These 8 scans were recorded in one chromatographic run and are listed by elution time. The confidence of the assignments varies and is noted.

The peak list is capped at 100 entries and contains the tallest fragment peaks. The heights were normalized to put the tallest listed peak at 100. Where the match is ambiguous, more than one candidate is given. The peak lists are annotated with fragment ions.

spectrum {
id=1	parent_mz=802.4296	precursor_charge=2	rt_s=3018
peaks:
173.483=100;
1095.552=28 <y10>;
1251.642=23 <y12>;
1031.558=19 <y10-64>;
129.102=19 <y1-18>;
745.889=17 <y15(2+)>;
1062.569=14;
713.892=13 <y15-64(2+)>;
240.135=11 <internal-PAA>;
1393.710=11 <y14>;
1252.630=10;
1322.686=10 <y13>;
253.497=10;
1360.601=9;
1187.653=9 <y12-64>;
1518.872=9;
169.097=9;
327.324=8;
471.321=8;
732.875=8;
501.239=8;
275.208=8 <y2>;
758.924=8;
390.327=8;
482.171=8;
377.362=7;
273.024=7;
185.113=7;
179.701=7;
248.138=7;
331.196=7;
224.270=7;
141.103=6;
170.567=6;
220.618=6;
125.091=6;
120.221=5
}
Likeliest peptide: LPAAGVGDM(ox)VMATVKK
Confidence: 45%
Next best: LPAAGVGDMVM(ox)ATVKK, probability 45%
Localization is not certain.

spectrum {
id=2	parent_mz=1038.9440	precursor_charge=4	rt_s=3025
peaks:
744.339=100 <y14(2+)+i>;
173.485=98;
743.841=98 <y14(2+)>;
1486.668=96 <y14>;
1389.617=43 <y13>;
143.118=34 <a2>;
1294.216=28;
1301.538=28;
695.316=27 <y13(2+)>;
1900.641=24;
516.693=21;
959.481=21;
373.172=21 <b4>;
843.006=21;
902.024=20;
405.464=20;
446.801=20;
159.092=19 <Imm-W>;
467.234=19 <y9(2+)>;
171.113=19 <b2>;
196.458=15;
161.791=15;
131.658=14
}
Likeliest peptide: AVSDWIDEQEKGSSEQAESDNM(ox)DVPPEDDSKEGAGEQK
Confidence: 60%
Next best: none close

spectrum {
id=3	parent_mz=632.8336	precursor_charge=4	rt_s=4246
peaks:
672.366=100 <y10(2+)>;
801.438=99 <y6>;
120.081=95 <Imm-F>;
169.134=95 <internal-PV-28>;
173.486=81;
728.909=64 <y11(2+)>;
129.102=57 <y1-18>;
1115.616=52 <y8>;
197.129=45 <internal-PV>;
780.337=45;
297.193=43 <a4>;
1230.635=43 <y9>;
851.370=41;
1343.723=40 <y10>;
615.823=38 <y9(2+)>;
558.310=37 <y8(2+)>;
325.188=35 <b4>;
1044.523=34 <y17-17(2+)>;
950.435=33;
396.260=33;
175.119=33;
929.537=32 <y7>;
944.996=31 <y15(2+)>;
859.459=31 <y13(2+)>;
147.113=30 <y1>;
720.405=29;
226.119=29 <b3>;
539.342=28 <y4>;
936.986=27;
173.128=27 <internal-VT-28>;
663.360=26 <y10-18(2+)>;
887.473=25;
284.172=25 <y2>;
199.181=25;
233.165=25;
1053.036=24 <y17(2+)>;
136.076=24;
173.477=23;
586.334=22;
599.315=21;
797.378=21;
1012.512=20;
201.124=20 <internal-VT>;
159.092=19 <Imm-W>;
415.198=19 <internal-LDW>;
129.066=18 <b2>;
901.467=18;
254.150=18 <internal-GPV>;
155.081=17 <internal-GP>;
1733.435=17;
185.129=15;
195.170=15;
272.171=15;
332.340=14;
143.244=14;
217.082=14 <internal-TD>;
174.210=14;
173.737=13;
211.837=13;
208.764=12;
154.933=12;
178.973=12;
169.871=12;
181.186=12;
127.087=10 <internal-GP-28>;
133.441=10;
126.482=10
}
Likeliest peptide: AGPVVTDNGNFILDWKFDRVHK
Confidence: 99%
Next best: none close
Calculated monoisotopic mass: 2527.2972 Da; Cleavages seen: 15 of 21; Residues the ladder does not order: A1-G2, T6-D7, N8-G9, N10-F11, F17-D18, R19-V20

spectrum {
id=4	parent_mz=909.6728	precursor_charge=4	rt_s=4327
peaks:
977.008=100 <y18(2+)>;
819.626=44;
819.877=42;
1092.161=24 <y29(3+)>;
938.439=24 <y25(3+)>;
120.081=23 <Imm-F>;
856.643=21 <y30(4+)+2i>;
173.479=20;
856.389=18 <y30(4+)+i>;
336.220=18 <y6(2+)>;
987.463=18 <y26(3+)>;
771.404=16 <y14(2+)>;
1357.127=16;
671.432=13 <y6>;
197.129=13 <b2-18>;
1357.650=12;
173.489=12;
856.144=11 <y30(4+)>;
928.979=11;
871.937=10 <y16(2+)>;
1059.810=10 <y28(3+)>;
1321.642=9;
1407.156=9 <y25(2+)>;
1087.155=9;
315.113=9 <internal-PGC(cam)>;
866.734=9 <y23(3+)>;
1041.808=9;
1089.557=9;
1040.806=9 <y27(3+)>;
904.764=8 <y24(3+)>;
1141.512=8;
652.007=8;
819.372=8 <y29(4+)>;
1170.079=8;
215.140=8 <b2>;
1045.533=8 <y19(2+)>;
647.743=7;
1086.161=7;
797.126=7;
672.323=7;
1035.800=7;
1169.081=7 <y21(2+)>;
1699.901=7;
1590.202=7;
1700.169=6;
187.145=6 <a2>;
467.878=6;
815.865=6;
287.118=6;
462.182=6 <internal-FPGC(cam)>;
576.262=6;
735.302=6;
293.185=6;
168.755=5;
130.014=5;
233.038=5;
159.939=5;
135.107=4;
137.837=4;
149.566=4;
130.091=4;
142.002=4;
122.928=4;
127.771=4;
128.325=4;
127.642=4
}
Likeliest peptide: ITFPGC(cam)FTNTC(cam)C(cam)SHPLSNPAELEESDALGVRR
Confidence: 90%
Next best: none close
Calculated monoisotopic mass: 3634.6603 Da; Cleavages seen: 14 of 31; Residues the ladder does not order: I1-T2, T10-C11, C12-S13, P15-L16, S17-N18, P19-D26, A27-R32

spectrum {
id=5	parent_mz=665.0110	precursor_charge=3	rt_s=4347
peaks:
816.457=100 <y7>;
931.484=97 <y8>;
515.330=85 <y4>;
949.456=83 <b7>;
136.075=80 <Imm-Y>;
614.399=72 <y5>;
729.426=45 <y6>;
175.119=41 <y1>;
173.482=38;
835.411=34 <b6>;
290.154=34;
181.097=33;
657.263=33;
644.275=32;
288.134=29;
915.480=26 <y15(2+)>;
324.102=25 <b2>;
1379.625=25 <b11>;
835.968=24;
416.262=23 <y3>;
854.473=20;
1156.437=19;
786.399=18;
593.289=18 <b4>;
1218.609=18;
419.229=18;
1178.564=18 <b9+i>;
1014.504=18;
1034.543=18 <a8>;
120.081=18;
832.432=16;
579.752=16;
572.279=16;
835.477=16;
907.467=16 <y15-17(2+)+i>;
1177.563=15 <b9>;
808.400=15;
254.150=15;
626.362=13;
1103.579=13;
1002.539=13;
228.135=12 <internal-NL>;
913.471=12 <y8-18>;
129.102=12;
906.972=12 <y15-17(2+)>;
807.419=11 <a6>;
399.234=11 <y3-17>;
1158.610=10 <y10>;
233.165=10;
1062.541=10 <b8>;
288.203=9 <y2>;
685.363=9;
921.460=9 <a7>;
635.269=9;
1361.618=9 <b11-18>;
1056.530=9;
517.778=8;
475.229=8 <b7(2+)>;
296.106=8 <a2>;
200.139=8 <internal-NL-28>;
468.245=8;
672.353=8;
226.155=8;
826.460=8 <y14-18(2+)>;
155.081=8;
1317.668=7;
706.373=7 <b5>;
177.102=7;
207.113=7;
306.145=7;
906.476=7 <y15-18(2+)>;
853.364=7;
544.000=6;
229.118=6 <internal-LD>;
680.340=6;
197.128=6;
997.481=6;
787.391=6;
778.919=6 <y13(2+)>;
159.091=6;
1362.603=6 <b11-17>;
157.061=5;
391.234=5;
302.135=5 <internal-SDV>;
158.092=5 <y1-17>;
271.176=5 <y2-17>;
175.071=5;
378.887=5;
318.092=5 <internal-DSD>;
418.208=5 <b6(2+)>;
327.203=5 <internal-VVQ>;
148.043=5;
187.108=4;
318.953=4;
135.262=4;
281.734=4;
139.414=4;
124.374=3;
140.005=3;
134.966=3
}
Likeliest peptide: YC(cam)IRLENLDSDVVQLR
Confidence: 99%
Next best: none close
Calculated monoisotopic mass: 1992.0099 Da; Cleavages seen: 15 of 15; Residues the ladder does not order: none

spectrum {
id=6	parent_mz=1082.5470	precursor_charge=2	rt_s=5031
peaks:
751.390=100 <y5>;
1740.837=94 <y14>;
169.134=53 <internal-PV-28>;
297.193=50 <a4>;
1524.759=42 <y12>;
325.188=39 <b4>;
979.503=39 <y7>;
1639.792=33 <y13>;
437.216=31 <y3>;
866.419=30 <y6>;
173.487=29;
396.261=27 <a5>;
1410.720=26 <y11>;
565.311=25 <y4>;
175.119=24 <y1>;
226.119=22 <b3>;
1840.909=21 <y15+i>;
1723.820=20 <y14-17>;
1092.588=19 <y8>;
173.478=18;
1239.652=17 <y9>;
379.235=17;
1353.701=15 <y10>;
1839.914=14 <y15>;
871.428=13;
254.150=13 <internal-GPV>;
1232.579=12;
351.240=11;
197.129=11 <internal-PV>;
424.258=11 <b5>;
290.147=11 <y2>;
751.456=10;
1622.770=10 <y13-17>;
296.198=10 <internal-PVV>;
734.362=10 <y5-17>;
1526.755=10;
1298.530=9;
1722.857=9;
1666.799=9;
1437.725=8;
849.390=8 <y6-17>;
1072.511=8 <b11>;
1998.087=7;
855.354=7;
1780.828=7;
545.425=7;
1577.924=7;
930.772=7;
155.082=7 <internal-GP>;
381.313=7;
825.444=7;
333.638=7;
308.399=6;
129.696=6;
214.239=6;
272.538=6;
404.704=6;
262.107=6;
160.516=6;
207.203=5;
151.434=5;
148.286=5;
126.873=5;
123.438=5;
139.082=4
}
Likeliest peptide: AGPVVTDNGNFILDWKFDR
Confidence: 99%
Next best: none close
Calculated monoisotopic mass: 2163.0749 Da; Cleavages seen: 16 of 18; Residues the ladder does not order: A1-P3

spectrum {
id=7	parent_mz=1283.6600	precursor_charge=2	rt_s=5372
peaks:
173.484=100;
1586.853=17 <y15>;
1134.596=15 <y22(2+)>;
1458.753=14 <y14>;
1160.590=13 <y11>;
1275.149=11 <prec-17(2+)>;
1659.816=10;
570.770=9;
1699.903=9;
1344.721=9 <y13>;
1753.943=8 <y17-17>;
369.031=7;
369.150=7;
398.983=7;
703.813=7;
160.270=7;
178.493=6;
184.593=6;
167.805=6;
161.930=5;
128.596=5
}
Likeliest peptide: GGPSPGDVEAIKNAIANASTLAEVER
Confidence: 60%
Next best: none close

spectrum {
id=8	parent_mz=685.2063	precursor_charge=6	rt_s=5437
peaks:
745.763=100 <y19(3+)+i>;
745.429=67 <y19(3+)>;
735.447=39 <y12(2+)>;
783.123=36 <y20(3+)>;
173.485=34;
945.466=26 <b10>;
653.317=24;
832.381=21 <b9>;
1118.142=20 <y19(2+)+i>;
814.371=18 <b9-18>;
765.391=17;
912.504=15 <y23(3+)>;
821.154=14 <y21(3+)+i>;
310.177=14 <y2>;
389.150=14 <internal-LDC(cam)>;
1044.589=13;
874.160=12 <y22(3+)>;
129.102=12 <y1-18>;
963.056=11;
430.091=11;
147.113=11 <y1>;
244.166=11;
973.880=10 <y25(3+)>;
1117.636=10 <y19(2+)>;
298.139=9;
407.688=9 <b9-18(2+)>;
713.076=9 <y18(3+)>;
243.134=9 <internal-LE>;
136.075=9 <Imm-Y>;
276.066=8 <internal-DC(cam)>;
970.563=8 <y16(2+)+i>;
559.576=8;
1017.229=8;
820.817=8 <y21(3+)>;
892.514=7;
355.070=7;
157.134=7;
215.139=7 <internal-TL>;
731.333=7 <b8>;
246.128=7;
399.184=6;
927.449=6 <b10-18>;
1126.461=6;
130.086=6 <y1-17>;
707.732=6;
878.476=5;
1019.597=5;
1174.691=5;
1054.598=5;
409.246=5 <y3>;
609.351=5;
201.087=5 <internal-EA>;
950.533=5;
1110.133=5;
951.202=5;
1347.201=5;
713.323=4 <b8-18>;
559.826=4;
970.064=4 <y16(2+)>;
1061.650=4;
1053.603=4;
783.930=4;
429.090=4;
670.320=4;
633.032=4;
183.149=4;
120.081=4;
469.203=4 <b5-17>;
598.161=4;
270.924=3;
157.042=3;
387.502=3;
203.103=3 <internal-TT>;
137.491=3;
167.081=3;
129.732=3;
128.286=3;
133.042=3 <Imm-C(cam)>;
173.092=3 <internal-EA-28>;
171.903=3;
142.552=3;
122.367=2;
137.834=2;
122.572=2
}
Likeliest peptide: KDGNASGTTLLEALDC(cam)ILPPTRPTDKPLRLPLQDVYK
Confidence: 90%
Next best: none close
Calculated monoisotopic mass: 4105.1882 Da; Cleavages seen: 15 of 36; Residues the ladder does not order: K1-T8, L11-E12, A13-L14, P20-T21, R22-D25, K26-D34

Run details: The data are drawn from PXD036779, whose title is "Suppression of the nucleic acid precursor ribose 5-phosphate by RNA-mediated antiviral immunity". Sample organism: Homo sapiens. Experimental condition: strain: HEK293 (PKR suppressed); material: cells; time: 48 h after transfection; extract: GFP-Trap pull-down, tryptic digest. Protease for the digest: trypsin. Mass spectrometer used: Orbitrap Fusion.